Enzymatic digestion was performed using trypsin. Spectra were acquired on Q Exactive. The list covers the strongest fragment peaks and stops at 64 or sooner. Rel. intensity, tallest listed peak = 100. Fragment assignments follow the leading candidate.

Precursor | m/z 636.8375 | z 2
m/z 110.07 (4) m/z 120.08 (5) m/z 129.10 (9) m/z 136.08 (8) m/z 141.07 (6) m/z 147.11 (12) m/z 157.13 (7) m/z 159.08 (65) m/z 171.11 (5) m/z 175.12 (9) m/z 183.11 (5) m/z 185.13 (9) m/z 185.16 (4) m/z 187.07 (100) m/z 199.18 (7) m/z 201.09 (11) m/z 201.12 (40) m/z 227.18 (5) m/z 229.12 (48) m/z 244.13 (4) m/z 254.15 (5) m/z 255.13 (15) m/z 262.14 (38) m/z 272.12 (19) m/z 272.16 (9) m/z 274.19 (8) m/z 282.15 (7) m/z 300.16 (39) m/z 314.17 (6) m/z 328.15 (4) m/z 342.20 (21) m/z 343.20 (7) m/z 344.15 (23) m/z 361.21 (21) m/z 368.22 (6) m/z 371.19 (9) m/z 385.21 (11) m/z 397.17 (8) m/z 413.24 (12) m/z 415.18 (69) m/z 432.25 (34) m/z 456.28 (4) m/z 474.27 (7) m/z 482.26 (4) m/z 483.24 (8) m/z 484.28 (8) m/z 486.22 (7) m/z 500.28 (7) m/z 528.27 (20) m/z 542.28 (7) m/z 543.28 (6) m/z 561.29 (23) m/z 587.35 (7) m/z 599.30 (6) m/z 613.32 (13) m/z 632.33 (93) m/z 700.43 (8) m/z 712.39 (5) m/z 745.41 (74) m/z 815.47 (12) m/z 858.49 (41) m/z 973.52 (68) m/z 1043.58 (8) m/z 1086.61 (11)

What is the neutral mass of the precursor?
M = (m/z − 1.00728) × 2 = 1271.660 Da.

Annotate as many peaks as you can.
129.10 y1-H2O; 147.11 y1; 157.13 int(AL-CO); 159.08 a2; 171.11 int(AV); 185.13 int(AL); 187.07 b2; 199.18 int(LI-CO); 201.09 int(AE); 201.12 int(LD-CO); 227.18 int(LI); 229.12 int(LD); 244.13 y2-H2O; 262.14 y2; 272.12 int(AEA); 272.16 a3; 282.15 b3-H2O; 300.16 b3; 314.17 int(IAE); 342.20 int(LDL); 343.20 y3-H2O; 361.21 y3; 371.19 int(AEAV); 385.21 int(IAEA); 397.17 b4-H2O; 413.24 int(ALDL); 415.18 b4; 432.25 y4; 528.27 b5; 543.28 y5-H2O; 561.29 y5; 632.33 y6; 712.39 b7; 745.41 y7; 858.49 y8; 973.52 y9; 1086.61 y10

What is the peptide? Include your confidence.
DALDLIAEAVDK (firm, 99%)

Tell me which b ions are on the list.
b2, b3, b4, b5 and b7.

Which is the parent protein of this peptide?
Enolase (eno, Q0RCG8), residues 216 to 227.

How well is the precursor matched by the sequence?
By calculation the m/z is 636.8377, which means an error of -0.4 ppm.

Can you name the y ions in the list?
y1, y2, y3, y4, y5, y6, y7, y8, y9 and y10.